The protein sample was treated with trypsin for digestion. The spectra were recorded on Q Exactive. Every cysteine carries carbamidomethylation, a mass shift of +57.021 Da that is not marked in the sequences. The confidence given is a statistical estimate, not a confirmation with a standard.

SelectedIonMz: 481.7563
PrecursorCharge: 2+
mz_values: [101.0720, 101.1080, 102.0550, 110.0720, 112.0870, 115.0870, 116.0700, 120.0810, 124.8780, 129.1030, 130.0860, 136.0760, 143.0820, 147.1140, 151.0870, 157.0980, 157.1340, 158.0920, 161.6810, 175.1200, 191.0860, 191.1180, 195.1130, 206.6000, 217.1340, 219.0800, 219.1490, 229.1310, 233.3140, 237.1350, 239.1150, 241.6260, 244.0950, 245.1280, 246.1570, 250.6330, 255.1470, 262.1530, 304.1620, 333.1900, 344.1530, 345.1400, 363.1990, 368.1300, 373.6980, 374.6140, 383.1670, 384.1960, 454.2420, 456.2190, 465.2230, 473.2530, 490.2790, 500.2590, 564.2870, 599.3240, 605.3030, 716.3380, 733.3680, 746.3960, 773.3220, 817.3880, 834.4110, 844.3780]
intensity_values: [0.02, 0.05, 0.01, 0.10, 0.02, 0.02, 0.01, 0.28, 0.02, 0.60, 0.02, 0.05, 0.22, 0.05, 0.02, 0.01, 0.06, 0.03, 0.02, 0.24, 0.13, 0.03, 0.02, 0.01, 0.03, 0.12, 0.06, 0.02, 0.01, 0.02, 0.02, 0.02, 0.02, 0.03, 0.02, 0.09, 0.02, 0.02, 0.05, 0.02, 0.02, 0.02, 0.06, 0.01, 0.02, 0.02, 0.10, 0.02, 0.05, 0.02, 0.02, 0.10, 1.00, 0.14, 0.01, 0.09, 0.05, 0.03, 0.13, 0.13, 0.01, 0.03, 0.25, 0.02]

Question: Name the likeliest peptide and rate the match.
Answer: KTQDPFAR
Estimated confidence: firm, 99%
Could also be: none found

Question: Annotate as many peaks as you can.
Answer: 175.1200 y1, 246.1570 y2, 490.2790 y4, 605.3030 y5, 733.3680 y6, 834.4110 y7, 158.0920 y1-NH3, 229.1310 y2-NH3, 473.2530 y4-NH3, 716.3380 y6-NH3, 817.3880 y7-NH3, 101.1080 a1, 217.1340 int PF-CO, 244.0950 int QD, 245.1280 int PF, 345.1400 int TQD, 101.0720 imm Q, 112.0870 imm R-NH3, 120.0810 imm F

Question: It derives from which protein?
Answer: Small ribosomal subunit protein eS1 (rps1, Q871N9), residues 19 to 26.